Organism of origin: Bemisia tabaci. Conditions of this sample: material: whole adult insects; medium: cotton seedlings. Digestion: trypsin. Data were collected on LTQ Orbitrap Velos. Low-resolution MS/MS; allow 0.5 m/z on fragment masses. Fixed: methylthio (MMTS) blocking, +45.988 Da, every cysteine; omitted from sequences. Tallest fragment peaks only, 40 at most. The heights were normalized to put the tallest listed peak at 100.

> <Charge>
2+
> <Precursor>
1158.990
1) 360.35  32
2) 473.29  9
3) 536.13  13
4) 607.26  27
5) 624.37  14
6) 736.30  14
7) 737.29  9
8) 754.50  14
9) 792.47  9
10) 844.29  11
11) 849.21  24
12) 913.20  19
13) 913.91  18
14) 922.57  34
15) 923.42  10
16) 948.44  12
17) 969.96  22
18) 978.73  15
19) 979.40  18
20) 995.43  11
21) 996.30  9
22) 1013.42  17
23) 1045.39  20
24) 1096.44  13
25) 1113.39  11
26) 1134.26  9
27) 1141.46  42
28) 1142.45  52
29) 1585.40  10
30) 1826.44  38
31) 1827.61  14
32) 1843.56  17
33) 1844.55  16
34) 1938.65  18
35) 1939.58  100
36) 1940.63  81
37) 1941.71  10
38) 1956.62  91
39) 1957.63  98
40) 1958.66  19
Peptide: QPHDYIDMIDDEELEIPDE with an M+1 precursor
Assignment confidence: weak, 50%
Competing matches: something else - weak, 50%
Measured neutral mass: 2315.965 Da (M+1 peak)
Peak labels: [(1939.58, "b16-NH3"), (1957.63, "b16 M+1"), (1956.62, "b16"), (1940.63, "b16-NH3 M+1"), (922.57, "b15^2"), (1938.65, "b16-H2O"), (1843.56, "b15"), (1844.55, "b15 M+1"), (978.73, "b16^2"), (736.30, "b6-H2O"), (1096.44, "b9-NH3"), (844.29, "y7"), (1113.39, "b9"), (473.29, "y4")]